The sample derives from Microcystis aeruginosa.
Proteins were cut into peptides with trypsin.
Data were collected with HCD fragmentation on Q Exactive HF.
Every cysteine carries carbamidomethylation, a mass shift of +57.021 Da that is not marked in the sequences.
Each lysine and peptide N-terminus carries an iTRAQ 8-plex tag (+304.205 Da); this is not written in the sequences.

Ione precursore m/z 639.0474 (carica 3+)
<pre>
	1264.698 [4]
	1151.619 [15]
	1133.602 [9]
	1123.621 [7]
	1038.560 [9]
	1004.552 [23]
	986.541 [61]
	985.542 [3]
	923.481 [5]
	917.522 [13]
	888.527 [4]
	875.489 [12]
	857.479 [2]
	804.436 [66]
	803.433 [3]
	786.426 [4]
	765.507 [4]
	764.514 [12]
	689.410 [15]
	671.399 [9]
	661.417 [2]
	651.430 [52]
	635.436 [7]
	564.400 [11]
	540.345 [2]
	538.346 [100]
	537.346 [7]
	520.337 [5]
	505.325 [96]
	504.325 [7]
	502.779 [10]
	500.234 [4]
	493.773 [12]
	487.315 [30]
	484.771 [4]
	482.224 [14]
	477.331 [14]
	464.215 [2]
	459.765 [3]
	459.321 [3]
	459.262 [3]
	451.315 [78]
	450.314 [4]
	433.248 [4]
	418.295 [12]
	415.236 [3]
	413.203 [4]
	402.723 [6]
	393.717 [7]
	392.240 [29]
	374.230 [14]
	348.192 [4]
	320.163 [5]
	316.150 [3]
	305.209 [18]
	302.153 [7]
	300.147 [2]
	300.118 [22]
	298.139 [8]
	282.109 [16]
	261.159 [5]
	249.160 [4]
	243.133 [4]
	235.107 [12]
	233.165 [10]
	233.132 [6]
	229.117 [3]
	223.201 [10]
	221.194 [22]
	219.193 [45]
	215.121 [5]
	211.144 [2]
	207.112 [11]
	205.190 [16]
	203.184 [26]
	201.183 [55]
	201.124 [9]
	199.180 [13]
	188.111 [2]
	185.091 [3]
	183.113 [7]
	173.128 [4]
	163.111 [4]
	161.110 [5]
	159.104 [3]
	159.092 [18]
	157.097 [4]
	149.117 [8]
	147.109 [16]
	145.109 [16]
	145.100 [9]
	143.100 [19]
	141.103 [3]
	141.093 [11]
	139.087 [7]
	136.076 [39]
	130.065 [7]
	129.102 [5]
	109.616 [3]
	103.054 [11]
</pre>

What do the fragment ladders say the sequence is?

The precursor at m/z 639.0474 with charge 3+ has a neutral mass of 1914.120 Da.

The y ions, taken from the C-terminus, build up from water plus a proton (19.018):
y1 451.315: +432.297 = K(+304.21)
y2 564.400: +113.085 = L/I
y3 635.436: +71.036 = A
Step from the final y ion to the whole peptide (MH+): 1279.69 = a gap of unknown composition

From the N-terminus, the b series, with one proton (1.007) as its origin:
b1 418.295: +417.288 = L/I with the terminal +304.21
b2 505.325: +87.030 = S
b4 689.410: +184.085 = possibly P + S
b5 875.489: +186.079 = W
b6 1038.560: +163.071 = Y

Joining the ladders at b 1038.560 and y 635.436: 242.14 = possibly E + L/I

From these steps alone: LS(184.085 Da)WY(242.14 Da)ALK. Leu and Ile weigh the same, so both are written L.

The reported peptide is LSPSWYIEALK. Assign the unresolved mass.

184.085: PS, 184.085 by calculation
242.14: IE, 242.127 by calculation
Whole peptide: calculated 1914.108 Da, measured 1914.120.

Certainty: 90%
Matched peaks: 136.076 = Y immonium, 159.092 = W immonium, 305.209 = whole tag, 374.230 = y4-NH3^2, 418.295 = b1, 451.315 = y1, 477.331 = a2, 487.315 = b2-H2O, 505.325 = b2, 564.400 = y2, 635.436 = y3, 661.417 = a4, 671.399 = b4-H2O, 689.410 = b4, 857.479 = b5-H2O, 875.489 = b5, 1038.560 = b6